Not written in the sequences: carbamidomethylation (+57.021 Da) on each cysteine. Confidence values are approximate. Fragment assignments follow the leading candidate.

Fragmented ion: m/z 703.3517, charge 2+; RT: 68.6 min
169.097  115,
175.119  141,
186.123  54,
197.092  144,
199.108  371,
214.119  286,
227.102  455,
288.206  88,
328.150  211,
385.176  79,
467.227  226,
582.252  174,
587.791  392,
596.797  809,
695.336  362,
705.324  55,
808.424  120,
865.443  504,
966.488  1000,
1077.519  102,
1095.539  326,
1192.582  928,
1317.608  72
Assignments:
175.119,y1
186.123,a2
197.092,b2-NH3
199.108,int. PE-CO
214.119,b2
227.102,int. PE
328.150,int. PET
385.176,int. PETG
467.227,y3
582.252,y4
587.791,y10-H2O++
596.797,y10++
695.336,y5
808.424,y6
865.443,y7
966.488,y8
1077.519,y9-H2O
1095.539,y9
1192.582,y10
Peptide candidates:
#1 VNPETGIIDYER [99%]
Intensity explained: 95%; Cleavages seen: 9 of 11; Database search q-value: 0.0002; Source protein: Serine hydroxymethyltransferase (RvY_16010-1, A0A1D1VWY1); Neutral mass: 1404.689 Da

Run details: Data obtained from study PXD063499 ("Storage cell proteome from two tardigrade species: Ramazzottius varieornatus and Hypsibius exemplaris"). The study's record names Ramazzottius varieornatus and Hypsibius exemplaris. Digested with trypsin. MS2 spectra: HCD, acquired on Orbitrap Exploris 480.